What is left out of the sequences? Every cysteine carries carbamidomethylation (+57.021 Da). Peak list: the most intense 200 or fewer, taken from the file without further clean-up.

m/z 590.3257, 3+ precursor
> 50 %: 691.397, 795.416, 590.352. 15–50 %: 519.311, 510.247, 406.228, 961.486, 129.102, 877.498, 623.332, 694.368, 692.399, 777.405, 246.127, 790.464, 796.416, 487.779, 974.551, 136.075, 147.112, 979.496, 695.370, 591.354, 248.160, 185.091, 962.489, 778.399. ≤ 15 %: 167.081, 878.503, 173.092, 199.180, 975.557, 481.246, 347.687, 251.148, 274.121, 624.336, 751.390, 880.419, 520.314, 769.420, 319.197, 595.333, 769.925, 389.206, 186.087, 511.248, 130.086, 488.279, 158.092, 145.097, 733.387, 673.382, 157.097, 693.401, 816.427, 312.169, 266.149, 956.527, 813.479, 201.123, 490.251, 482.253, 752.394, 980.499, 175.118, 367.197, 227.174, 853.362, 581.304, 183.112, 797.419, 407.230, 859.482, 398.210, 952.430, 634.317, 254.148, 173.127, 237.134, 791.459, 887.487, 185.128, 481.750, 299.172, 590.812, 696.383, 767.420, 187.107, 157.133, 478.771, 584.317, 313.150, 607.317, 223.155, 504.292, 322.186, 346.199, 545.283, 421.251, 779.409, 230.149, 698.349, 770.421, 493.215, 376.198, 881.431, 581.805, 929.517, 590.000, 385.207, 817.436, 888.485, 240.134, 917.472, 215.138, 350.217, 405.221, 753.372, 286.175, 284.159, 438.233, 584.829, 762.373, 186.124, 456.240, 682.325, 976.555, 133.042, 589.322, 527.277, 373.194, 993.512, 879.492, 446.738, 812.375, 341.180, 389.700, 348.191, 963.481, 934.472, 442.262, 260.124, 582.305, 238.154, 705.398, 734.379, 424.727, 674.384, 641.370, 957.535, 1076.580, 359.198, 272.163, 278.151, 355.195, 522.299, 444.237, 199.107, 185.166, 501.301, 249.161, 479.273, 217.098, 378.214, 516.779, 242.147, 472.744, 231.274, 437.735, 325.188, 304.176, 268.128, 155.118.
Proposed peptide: CIVHIATPSVTAISATK 0.99
Elemental formula: C77H133N21O24S | Monoisotopic mass: 1767.9553 Da | Intensity explained: 71% | Cleavages seen: 13 of 16 | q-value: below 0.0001 | Precursor neutral mass: 1767.955 Da
What each peak is: 691.397 [y7], 795.416 [b7], 519.311 [y5], 510.247 [b4], 406.228 [y4], 961.486 [b9-H2O], 129.102 [y1-H2O], 877.498 [y9], 623.332 [b5], 694.368 [b6], 692.399 [y7 isotope], 777.405 [b7-H2O], 246.127 [a2], 790.464 [y8], 796.416 [b7 isotope], 487.779 [y10 2+], 974.551 [y10], 147.112 [y1], 979.496 [b9], 695.370 [b6 isotope], 248.160 [y2], 185.091 [internal PS], 962.489 [b9-H2O isotope], 167.081 [internal PS-H2O], 878.503 [y9 isotope], 173.092 [internal AT], 975.557 [y10 isotope], 481.246 [b9-H2O 2+], 347.687 [b6 2+], 251.148 [internal HI], 274.121 [b2], 624.336 [b5 isotope], 520.314 [y5 isotope], 319.197 [y3], 595.333 [a5], 511.248 [b4 isotope], 130.086 [y1-NH3], 488.279 [y10 2+ isotope], 145.097 [internal AT-CO], 673.382 [y7-H2O], 157.097 [internal PS-CO], 693.401 [y7 2nd isotope], 312.169 [b5 2+], 266.149 [internal PSV-H2O], 201.123 [internal VT], 490.251 [b9 2+], 482.253 [a4], 980.499 [b9 isotope], 581.304 [b11-H2O 2+], 183.112 [internal VT-H2O], 797.419 [b7 2nd isotope], 407.230 [y4 isotope], 859.482 [y9-H2O], 398.210 [b7 2+], 173.127 [internal VT-CO], 237.134 [internal VH], 185.128 [internal IA], 481.750 [b9-H2O 2+ isotope], 767.420 [a7], 187.107 [internal SV], 157.133 [internal IA-CO], 478.771 [y10-H2O 2+], 584.317 [precursor-H2O 3+], 223.155 [internal HI-CO], 322.186 [internal HIA], 346.199 [y7 2+], 421.251 [internal VHIA], 230.149 [y2-H2O], 581.805 [b11-H2O 2+ isotope], 385.207 [internal TPSV], 350.217 [internal IVH], 286.175 [internal IAT], 284.159 [internal PSV], 456.240 [internal PSVTA], 976.555 [y10 2nd isotope], 133.042 [a1], 446.738 [b8 2+], 348.191 [b6 2+ isotope], 260.124 [internal SAT], 582.305 [b11-H2O 2+ 2nd isotope], 674.384 [y7-H2O isotope], 199.107 [internal TP], 501.301 [y5-H2O], 249.161 [y2 isotope], 479.273 [y10-H2O 2+ isotope], 437.735 [b8-H2O 2+]

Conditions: Sample from Nasonia vitripennis. Protein cleavage by trypsin. The data come from Q Exactive HF.